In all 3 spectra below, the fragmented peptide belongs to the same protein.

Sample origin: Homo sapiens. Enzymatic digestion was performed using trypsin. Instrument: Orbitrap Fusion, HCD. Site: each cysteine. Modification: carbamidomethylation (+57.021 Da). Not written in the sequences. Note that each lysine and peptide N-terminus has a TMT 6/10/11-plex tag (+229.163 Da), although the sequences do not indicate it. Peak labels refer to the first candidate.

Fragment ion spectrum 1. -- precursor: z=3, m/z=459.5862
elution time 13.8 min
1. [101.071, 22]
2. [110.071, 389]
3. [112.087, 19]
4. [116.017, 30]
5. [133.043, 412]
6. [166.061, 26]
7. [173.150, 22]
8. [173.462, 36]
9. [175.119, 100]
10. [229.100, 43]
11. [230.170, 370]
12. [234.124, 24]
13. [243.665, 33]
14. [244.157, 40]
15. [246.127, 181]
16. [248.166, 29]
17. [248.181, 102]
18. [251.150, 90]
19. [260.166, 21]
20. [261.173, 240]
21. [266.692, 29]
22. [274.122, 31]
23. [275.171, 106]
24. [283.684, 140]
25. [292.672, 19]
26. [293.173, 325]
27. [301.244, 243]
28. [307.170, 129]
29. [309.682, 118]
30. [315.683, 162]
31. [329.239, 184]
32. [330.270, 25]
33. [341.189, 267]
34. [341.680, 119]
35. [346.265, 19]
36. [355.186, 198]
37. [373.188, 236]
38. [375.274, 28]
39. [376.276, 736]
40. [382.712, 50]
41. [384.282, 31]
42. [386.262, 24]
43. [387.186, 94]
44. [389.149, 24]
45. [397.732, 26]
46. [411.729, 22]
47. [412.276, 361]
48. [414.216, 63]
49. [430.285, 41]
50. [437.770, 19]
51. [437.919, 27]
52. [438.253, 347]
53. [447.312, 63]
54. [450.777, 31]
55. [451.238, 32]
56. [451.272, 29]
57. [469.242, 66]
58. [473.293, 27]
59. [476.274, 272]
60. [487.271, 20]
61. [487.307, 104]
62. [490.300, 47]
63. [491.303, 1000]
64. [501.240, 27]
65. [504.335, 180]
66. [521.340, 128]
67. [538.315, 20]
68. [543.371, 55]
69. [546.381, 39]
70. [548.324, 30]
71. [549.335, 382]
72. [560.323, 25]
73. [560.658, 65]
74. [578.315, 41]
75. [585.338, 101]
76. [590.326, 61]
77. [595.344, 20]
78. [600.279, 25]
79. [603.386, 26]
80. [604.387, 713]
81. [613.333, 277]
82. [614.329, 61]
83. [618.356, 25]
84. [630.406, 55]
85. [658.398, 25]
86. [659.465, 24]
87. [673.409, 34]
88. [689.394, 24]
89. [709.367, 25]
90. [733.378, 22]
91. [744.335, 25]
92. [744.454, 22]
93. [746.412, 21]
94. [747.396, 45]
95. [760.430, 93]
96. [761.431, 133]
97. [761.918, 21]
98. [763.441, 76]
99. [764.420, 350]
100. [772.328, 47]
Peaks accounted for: 376.276 = y1 +K, 491.303 = y2 +D, 604.387 = y3 +L, 764.420 = y4 +C, 382.712 = y4^2+, 451.238 = y5^2+ +H, 329.239 = b1 +V, 476.274 = b2 +M(+15.99), 613.333 = b3 +H, 307.170 = b3^2+, 387.186 = b4^2+ +C, 501.240 = b6^2+ +LD, 473.293 = y2-H2O, 746.412 = y4-H2O, 747.396 = y4-NH3, 412.276 = b2-CH4SO, 549.335 = b3-CH4SO, 709.367 = b4-CH4SO, 301.244 = a1, 585.338 = a3, 438.253 = prec-CH4SO^3+, 246.127 = internal CL-CO, 274.122 = internal CL, 389.149 = internal CLD, 110.071 = imm H, 133.043 = imm C(cam), 230.170 = cleaved tag
Likeliest peptide: VM(+15.99)HCLDK
Conf.: near certain
Other possibilities: none

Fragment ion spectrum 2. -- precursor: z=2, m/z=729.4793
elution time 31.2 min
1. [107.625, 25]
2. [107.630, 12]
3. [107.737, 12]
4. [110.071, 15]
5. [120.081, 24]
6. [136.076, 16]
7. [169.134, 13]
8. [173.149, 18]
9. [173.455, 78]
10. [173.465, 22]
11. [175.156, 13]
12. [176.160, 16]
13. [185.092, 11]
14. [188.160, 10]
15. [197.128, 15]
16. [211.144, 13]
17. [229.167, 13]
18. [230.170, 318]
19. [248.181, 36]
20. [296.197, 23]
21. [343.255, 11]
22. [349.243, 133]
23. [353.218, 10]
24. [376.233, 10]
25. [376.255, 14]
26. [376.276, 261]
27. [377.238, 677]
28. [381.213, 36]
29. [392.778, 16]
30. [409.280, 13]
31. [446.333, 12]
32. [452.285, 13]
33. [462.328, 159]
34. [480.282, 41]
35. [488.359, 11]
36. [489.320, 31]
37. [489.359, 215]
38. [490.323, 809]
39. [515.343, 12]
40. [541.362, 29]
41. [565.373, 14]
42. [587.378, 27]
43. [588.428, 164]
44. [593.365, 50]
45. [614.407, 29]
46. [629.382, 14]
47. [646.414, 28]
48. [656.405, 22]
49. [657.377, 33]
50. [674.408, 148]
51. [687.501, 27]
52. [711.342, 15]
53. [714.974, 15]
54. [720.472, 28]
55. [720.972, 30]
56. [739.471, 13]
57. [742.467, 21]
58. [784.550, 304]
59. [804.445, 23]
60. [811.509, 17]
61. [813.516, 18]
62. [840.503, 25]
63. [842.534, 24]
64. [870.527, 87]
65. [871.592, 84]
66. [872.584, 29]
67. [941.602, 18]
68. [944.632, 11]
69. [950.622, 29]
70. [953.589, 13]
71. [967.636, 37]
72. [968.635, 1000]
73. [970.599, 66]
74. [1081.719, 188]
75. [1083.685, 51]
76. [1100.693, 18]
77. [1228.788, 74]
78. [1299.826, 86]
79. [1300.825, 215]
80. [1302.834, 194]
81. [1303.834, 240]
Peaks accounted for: 376.276 = y1 +K, 489.359 = y2 +I, 588.428 = y3 +V, 687.501 = y4 +V, 784.550 = y5 +P, 392.778 = y5^2+, 968.635 = y7 +PS, 1081.719 = y8 +L, 541.362 = y8^2+, 377.238 = b1 +F, 490.323 = b2 +L, 587.378 = b3 +P, 674.408 = b4 +S, 870.527 = b6 +PV, 950.622 = y7-H2O, 349.243 = a1, 462.328 = a2, 646.414 = a4, 842.534 = a6, 720.472 = prec-H2O^2+, 720.972 = prec-NH3^2+, 169.134 = internal PV-CO, 185.092 = internal PS, 197.128 = internal PV, 211.144 = internal LP, 296.197 = internal PVV, 381.213 = internal PSPV, 409.280 = internal PVVI, 480.282 = internal PSPVV, 593.365 = internal PSPVVI, 120.081 = imm F, 230.170 = cleaved tag
Likeliest peptide: FLPSPVVIK
Conf.: near certain
Other possibilities: none

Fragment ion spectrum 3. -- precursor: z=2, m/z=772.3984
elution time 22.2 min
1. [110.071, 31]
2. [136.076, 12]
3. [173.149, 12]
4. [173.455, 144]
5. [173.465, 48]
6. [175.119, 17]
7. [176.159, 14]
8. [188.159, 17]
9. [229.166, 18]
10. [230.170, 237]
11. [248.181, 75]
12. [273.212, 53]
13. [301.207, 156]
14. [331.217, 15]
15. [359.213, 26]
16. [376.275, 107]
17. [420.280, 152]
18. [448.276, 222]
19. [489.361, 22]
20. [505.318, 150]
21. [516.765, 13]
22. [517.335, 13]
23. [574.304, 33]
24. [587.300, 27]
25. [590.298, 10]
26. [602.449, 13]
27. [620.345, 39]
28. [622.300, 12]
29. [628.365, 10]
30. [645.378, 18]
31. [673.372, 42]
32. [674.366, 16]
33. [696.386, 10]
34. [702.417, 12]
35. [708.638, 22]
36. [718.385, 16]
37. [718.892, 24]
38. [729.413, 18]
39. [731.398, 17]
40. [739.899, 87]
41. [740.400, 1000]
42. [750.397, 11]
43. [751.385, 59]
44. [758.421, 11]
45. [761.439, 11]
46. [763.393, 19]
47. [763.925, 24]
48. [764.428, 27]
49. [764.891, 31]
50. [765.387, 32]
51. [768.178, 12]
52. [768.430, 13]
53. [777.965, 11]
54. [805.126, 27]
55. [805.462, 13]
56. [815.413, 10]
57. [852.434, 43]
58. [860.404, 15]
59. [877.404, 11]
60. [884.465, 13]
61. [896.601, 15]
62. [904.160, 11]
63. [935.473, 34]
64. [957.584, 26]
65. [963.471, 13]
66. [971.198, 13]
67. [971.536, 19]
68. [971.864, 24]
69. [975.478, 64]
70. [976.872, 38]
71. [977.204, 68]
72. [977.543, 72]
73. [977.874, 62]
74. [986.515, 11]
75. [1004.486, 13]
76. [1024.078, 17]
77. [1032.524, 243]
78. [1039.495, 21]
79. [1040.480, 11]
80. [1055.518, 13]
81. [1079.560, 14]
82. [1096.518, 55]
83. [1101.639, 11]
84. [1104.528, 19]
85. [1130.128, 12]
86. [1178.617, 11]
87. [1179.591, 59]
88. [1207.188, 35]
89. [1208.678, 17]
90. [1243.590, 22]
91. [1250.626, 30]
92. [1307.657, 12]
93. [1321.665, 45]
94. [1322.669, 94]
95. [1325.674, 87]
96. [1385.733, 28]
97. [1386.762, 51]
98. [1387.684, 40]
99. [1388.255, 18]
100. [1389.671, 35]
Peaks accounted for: 376.275 = y1 +K, 505.318 = y2 +E, 620.345 = y3 +D, 751.385 = y4 +M, 852.434 = y5 +T, 1096.518 = y7 +PM(+15.99), 1243.590 = y8 +F, 622.300 = y8^2+, 301.207 = b1 +A, 448.276 = b2 +F, 935.473 = y6-CH4SO, 1032.524 = y7-CH4SO, 1179.591 = y8-CH4SO, 590.298 = y8-CH4SO^2+, 628.365 = b4-CH4SO, 729.413 = b5-CH4SO, 975.478 = b7-CH4SO, 1104.528 = b8-CH4SO, 273.212 = a1, 420.280 = a2, 517.335 = a3, 740.400 = prec-CH4SO^2+, 763.393 = prec-H2O^2+, 230.170 = cleaved tag
Likeliest peptide: AFPM(+15.99)TMDEK
Conf.: near certain
Other possibilities: none

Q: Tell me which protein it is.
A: Cullin-3 (CUL3, Q13618).

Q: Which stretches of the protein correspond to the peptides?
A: AFPMTMDEK (20-28), VMHCLDK (248-254), FLPSPVVIK (734-742).

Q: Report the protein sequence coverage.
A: Coverage 3% (25/768 residues).